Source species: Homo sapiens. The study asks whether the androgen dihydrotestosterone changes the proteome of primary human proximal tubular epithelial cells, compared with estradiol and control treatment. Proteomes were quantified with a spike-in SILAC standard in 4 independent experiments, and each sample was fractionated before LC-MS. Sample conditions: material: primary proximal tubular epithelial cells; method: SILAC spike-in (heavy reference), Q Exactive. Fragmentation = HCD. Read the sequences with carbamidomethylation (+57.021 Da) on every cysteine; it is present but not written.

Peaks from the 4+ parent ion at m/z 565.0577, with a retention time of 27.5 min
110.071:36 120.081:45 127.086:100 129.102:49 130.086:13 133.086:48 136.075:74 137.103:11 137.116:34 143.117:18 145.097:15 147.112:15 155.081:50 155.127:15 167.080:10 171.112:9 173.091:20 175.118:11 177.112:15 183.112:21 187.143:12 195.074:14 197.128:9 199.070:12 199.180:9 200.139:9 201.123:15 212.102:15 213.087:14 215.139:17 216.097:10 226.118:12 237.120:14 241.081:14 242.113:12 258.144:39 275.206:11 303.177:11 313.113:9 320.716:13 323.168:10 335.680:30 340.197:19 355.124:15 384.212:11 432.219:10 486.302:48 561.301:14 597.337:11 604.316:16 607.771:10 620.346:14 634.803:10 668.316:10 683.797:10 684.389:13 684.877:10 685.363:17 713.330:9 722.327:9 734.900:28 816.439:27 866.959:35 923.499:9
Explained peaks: 110.07 (imm H), 120.08 (imm F), 127.09 (a2), 129.10 (y1-H2O), 130.09 (y1-NH3), 136.08 (imm Y), 143.12 (internal GL-CO), 147.11 (y1), 155.08 (b2), 171.11 (internal GL), 187.14 (internal LT-CO), 197.13 (internal LT-H2O), 212.10 (internal PN), 215.14 (internal LT), 226.12 (internal QP), 242.11 (b3), 258.14 (internal SGL), 275.21 (y2), 340.20 (internal PNK), 486.30 (y4), 597.34 (y5-NH3), 734.90 (y13++), 816.44 (y14++), 866.96 (y15++), 923.50 (y16++)
Interpretation: GPSGLLTYTGKGHFNIQPNKK, 99%
Modified residues: none
Elemental formula: C102H161N29O29
Monoisotopic mass: 2256.2015 Da
Backbone bonds with an ion: 9 of 20
Taxon: Homo sapiens
Measured neutral mass: 2256.202 Da
Order not shown by the fragments: G1-P2, G4-L5, T9-Q17, P18-N19